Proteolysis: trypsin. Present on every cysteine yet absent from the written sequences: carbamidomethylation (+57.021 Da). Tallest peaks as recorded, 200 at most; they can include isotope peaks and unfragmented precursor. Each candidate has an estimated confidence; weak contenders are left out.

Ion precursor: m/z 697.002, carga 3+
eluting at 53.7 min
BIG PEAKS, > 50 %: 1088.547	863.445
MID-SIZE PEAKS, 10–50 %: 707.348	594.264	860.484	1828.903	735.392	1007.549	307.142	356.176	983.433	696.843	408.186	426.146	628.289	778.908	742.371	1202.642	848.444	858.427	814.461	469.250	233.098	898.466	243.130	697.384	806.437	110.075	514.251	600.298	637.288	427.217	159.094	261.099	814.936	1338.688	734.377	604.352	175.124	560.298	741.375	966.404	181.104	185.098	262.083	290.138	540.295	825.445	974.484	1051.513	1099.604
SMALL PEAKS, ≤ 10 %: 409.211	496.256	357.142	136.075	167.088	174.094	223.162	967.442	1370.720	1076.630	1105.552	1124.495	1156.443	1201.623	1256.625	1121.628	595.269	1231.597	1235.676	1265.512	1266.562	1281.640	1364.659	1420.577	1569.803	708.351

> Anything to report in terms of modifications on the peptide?
Modifications to report: none.

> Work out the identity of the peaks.
307.142 [y2]; 408.186 [y3]; 594.264 [y4]; 707.348 [y5]; 806.437 [y6]; 863.445 [y7]; 496.256 [y8^2]; 1088.547 [y9]; 1201.623 [y10]; 1338.688 [y11]; 778.908 [y13^2]; 1828.903 [y16]; 974.484 [y8-NH3]; 983.433 [b9-H2O]; 1266.562 [b12-NH3]; 1364.659 [b13-H2O]; 233.098 [a2]; 262.083 [int TC]; 469.250 [int FAHL]; 159.094 [immonium W]; 595.269 [y4+i]; 708.351 [y5+i]

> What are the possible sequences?
EMNSAFAHLPQGVLWTCK
Certainty: 0.99

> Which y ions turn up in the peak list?
y2, y3, y4, y5, y6, y7, y8, y9, y10, y11, y13 and y16.

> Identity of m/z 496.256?
m/z 496.256 is assigned as y8^2, that is, the last 8 residues (QGVLWTCK), charge 2+.